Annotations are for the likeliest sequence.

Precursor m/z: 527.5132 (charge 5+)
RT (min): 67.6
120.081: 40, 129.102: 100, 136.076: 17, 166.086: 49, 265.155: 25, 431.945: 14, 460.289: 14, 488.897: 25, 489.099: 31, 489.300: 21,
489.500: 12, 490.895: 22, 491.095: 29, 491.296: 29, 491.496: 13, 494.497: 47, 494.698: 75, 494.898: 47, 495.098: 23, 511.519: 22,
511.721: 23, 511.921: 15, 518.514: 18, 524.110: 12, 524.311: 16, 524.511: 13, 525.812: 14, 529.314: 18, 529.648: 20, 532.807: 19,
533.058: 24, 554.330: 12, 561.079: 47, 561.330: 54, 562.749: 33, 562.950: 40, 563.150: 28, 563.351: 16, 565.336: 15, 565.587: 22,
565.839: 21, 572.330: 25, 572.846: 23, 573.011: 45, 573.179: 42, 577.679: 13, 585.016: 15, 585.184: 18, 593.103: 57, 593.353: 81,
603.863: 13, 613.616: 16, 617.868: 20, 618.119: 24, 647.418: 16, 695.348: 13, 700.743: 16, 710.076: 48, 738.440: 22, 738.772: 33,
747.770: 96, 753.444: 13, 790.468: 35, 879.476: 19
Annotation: immonium F (120.08) | immonium Y (136.08) | y1 (166.09) | y2 (265.16) | b12+++ (431.95) | y8++ (460.29) | precursor-NH3^5 (524.11) | precursor-NH3^5 13C (524.31) | precursor-NH3^5 13C2 (524.51) | b14+++ (529.31) | b14+++ 13C (529.65) | b15+++ (572.33) | b12++ (647.42) | b19+++ (710.08) | b20+++ (747.77) | b21+++ (790.47)
Possible sequences:
#1 RRGGVKRISGLIYEETRGVLKVF (strong)
Modifications: none | Calculated mass: 2632.5289 Da | Matched intensity: 25% | Cleavages seen: 7 of 22 | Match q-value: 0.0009 | Organism: Homo sapiens | Neutral mass: 2632.530 Da | Residues whose order the peaks leave open: R1-I12, Y13-E14, T16-V19

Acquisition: The sample was prepared from Homo sapiens. Sample details: material: brain tumor tissue; clinical group: medulloblastoma; extract: HLA class II immunoprecipitation (Tü39 and L243). Note that the peptides were measured with no protease digestion. Which instrument and fragmentation? Orbitrap Fusion Lumos and HCD.